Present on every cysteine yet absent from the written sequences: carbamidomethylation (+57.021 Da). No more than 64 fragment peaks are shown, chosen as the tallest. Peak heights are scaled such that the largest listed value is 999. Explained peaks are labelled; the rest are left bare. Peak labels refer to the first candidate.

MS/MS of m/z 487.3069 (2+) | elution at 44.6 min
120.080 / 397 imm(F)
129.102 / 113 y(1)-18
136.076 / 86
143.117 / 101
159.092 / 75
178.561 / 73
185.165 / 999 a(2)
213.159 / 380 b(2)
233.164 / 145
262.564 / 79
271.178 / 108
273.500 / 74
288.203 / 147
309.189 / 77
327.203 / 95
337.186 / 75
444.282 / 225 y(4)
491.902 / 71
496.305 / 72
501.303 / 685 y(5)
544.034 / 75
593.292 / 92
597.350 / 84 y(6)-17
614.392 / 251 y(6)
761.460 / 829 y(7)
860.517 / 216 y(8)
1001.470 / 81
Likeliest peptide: IVFIGPSIK
Probability: 99%
Not ruled out: none
PTMs: none
Formula: C48H80N10O11
Monoisotopic mass: 972.6008 Da
Mass error: -1.6 ppm
Share of listed intensity explained: 73%
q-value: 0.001
From protein: Biotin carboxylase (lpg1829, Q5ZUG9)
Location: 123-131
Measured neutral mass: 972.599 Da
Specificity: one end was not made by the enzyme

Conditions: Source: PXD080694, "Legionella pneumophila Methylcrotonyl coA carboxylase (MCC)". Species listed for the study: Legionella pneumophila subsp. pneumophila and Legionella pneumophila subsp. pneumophila str. Philadelphia 1. The peptides come from proteins digested with trypsin. Mass spectrometer used: Orbitrap Exploris 240.